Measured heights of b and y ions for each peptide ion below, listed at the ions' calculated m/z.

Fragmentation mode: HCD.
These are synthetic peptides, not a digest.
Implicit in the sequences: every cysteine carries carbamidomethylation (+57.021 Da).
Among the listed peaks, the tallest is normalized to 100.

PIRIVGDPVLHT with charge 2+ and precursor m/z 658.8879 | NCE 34
120.066 1 y1
211.144 1 b2
257.124 54 y2
318.713 1 b6(2+)
341.182 1 y6(2+)
367.245 4 b3
370.208 10 y3
376.227 6 b7(2+)
424.753 11 b8(2+)
469.277 1 y4
474.287 4 b9(2+)
480.329 1 b4
530.829 1 b10(2+)
566.330 13 y5
579.398 2 b5
599.359 5 b11(2+)
636.419 2 b6
738.378 1 y7
751.446 100 b7
848.499 5 b8
947.567 25 b9
950.531 1 y9
1060.651 43 b10

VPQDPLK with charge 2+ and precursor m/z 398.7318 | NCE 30
147.113 25 y1
197.128 5 b2
260.197 6 y2
325.187 1 b3
349.198 100 y6(2+)
357.250 72 y3
440.214 9 b4
472.277 12 y4
537.267 1 b5
600.335 20 y5
650.351 1 b6
697.388 62 y6

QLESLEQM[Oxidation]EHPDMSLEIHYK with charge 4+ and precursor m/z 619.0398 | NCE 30
147.113 27 y1
242.150 21 b2
280.663 19 y4(2+)
310.176 56 y2
371.193 9 b3
401.727 17 y6(2+)
445.243 9 y7(2+)
447.235 49 y3
560.319 76 y4
616.803 29 y10(2+)
634.950 17 y15(3+)
672.645 10 y16(3+)
685.332 28 y11(2+)
689.362 100 y5
749.853 23 y12(2+)
802.446 39 y6
823.371 57 y13(2+)
887.400 32 y14(2+)
889.478 30 y7
951.922 76 y15(2+)
1020.518 10 y8
1232.598 41 y10

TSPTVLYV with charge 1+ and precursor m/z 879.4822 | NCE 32
281.150 69 y2
286.140 45 b3
387.187 50 b4
486.256 100 b5
599.340 85 b6
691.403 52 y6
762.403 32 b7

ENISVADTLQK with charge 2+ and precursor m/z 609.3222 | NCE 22
147.113 7 y1
244.093 42 b2
275.171 4 y2
357.177 19 b3
388.255 2 y3
431.237 1 y8(2+)
444.209 6 b4
487.779 6 y9(2+)
489.303 6 y4
543.277 3 b5
544.801 1 y10(2+)
604.330 20 y5
614.314 1 b6
675.367 100 y6
729.341 1 b7
774.436 35 y7
861.468 86 y8
943.473 1 b9
974.552 19 y9
1071.532 2 b10

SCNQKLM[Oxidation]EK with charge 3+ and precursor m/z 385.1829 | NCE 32
147.113 100 y1
248.070 44 b2
276.155 32 y2
423.191 58 y3
453.739 22 y7(2+)
533.755 27 y8(2+)
536.275 79 y4
664.370 49 y5

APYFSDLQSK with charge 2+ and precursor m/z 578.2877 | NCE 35
147.113 25 y1
169.097 75 b2
234.145 26 y2
332.160 19 b3
362.203 18 y3
475.287 31 y4
479.229 7 b4
494.243 2 y8(2+)
542.769 52 y9(2+)
590.314 17 y5
677.346 69 y6
824.415 100 y7
987.478 68 y8
1084.531 6 y9

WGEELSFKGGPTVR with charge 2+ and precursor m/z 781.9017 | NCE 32
175.119 50 y1
244.108 22 b2
373.151 15 b3
472.288 14 y4
502.193 17 b4
529.309 29 y5
531.309 15 y10(2+)
586.331 100 y6
660.351 15 y12(2+)
688.862 40 y13(2+)
714.426 48 y7
861.494 37 y8
948.526 78 y9
1061.610 48 y10
1190.653 14 y11

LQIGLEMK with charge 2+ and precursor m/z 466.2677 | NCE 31
147.113 8 y1
242.150 65 b2
278.153 33 y2
289.154 1 y5(2+)
345.696 1 y6(2+)
355.234 2 b3
407.196 12 y3
409.726 1 y7(2+)
412.255 1 b4
520.280 6 y4
577.301 52 y5
690.385 100 y6
818.444 10 y7